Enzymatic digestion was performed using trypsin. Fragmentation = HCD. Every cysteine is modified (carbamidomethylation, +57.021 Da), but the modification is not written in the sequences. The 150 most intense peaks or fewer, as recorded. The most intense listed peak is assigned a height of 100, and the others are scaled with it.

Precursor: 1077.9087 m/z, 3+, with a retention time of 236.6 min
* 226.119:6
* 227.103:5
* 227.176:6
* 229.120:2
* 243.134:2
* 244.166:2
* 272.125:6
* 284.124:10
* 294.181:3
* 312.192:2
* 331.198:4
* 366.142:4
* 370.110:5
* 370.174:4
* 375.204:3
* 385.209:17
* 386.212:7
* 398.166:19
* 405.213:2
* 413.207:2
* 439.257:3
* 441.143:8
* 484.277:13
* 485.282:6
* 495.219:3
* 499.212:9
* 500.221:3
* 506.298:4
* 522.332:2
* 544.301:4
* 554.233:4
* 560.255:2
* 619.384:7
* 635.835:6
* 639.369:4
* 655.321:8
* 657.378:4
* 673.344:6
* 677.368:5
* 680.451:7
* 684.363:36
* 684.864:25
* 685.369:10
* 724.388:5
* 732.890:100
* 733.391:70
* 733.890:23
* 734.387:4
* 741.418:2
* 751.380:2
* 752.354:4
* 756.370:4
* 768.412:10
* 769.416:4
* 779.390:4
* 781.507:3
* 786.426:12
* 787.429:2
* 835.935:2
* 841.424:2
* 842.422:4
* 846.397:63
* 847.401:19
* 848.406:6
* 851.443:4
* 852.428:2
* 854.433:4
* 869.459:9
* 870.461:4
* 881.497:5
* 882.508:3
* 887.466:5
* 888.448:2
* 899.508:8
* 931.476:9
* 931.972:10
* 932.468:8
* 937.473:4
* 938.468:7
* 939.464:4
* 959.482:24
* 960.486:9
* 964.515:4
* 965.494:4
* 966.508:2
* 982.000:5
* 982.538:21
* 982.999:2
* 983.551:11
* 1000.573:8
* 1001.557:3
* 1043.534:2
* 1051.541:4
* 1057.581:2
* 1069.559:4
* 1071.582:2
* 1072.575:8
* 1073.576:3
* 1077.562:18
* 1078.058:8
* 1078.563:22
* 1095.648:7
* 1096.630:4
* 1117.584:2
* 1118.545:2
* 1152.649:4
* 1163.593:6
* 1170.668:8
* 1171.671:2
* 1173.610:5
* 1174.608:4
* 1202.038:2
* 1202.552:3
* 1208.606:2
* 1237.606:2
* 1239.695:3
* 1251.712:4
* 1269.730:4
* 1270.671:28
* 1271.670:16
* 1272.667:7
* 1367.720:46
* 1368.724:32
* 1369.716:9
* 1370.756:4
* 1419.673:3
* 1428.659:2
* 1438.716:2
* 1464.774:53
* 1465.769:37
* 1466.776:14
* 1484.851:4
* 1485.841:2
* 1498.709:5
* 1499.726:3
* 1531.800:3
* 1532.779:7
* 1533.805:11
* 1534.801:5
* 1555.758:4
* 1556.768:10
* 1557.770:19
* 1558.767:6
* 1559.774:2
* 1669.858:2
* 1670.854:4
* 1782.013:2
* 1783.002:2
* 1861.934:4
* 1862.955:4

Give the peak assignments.
227.103 = internal PE; 227.176 = b2; 243.134 = internal LE; 284.124 = internal PEG; 294.181 = internal PTL-H2O; 312.192 = internal PTL; 398.166 = internal PEGN; 405.213 = y3; 495.219 = internal PEGNP; 506.298 = internal PPPTL; 522.332 = internal PPTLL; 544.301 = b5; 619.384 = internal PPPTLL; 635.835 = y11^2; 639.369 = b6-H2O; 657.378 = b6; 684.363 = y12^2; 684.864 = y12^2 isotope; 685.369 = y12^2 2nd isotope; 724.388 = y13-NH3^2; 732.890 = y13^2; 733.391 = y13^2 isotope; 733.890 = y13^2 2nd isotope; 734.387 = y13^2 3rd isotope; 768.412 = b7-H2O; 769.416 = b7-H2O isotope; 786.426 = b7; 787.429 = b7 isotope; 846.397 = y7; 847.401 = y7 isotope; 848.406 = y7 2nd isotope; 881.497 = b8-H2O; 882.508 = b8-H2O isotope; 899.508 = b8; 931.476 = y17^2; 931.972 = y17^2 isotope; 932.468 = y17^2 2nd isotope; 959.482 = y8; 960.486 = y8 isotope; 982.000 = y18^2; 982.538 = b9-H2O; 1000.573 = b9; 1051.541 = y20-NH3^2; 1072.575 = y9; 1073.576 = y9 isotope; 1095.648 = b10-H2O; 1152.649 = b11-H2O; 1170.668 = b11; 1171.671 = b11 isotope; 1173.610 = y10; 1174.608 = y10 isotope; 1251.712 = b12-H2O; 1269.730 = b12; 1270.671 = y11; 1271.670 = y11 isotope; 1272.667 = y11 2nd isotope; 1367.720 = y12; 1368.724 = y12 isotope; 1369.716 = y12 2nd isotope; 1464.774 = y13; 1465.769 = y13 isotope; 1466.776 = y13 2nd isotope; 1861.934 = y17

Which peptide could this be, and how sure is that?
LLTDTLELTLGVTPEGNPPPTLLPSQETER
Probability correct: 99%